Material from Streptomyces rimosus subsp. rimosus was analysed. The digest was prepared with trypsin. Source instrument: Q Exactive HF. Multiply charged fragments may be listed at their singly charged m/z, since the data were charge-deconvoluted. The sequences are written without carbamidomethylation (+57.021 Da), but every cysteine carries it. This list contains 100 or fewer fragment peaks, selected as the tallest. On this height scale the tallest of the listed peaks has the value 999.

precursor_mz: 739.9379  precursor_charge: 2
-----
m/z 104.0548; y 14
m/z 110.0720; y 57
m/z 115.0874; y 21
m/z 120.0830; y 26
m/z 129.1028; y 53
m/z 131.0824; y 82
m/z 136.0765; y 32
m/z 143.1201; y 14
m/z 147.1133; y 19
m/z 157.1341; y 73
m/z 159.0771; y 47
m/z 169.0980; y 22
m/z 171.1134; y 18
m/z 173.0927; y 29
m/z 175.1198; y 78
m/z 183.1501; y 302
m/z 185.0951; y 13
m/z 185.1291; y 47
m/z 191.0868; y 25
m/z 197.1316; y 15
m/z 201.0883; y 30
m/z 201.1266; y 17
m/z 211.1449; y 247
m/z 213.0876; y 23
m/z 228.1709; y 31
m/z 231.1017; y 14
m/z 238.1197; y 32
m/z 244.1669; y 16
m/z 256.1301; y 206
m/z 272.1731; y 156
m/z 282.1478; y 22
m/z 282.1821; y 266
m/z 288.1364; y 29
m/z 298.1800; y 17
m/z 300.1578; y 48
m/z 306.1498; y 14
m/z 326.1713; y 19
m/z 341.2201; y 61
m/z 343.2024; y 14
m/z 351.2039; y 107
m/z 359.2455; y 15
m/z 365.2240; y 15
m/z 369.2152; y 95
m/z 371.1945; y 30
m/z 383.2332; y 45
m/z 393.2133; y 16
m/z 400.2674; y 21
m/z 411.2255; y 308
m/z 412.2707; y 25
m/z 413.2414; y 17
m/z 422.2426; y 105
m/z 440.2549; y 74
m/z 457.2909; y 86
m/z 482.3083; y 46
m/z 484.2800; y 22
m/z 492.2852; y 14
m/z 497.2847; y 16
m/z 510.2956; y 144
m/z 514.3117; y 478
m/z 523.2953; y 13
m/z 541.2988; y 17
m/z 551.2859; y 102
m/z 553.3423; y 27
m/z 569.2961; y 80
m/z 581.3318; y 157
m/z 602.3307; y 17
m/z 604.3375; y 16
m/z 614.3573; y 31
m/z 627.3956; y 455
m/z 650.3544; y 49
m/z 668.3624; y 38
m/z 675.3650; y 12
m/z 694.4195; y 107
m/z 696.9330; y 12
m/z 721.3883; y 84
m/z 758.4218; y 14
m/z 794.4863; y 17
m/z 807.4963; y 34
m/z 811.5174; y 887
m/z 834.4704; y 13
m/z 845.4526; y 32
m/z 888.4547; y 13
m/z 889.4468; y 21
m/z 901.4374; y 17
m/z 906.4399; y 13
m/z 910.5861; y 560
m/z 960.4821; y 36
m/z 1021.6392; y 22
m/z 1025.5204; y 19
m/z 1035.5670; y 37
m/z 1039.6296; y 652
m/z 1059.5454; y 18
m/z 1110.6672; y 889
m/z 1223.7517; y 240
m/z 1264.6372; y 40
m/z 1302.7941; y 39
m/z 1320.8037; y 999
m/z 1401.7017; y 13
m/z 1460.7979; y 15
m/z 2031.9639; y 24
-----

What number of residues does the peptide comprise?
15 residues.

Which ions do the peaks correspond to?
131.0824  a2
143.1201  int. VA-CO
157.1341  int. LA-CO
159.0771  b2
169.0980  int. AP
171.1134  int. VA
173.0927  int. AE-CO
175.1198  y1
183.1501  int. PL-CO
185.1291  int. LA
201.0883  int. AE
211.1449  int. PL
238.1197  b3-H2O
256.1301  b3
272.1731  y2
282.1478  int. AEV-H2O
282.1821  int. APL
300.1578  int. AEV
341.2201  a4
351.2039  b4-H2O
369.2152  b4
371.1945  int. AEVA
400.2674  y3
411.2255  int. PLAE
413.2414  int. LAEV
422.2426  b5-H2O
440.2549  b5
457.2909  y4
497.2847  y5-NH3
510.2956  int. PLAEV
514.3117  y5
541.2988  a6
551.2859  b6-H2O
569.2961  b6
581.3318  int. PLAEVA
627.3956  y6
650.3544  b7-H2O
668.3624  b7
721.3883  b8-H2O
794.4863  y8-NH3
811.5174  y8
834.4704  b9-H2O
910.5861  y9
1039.6296  y10
1110.6672  y11
1223.7517  y12
1302.7941  y13-H2O
1320.8037  y13

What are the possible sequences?
SAPLAEVAILGGKPR
Match confidence: high

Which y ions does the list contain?
y1, y2, y3, y4, y5, y6, y8, y9, y10, y11, y12 and y13.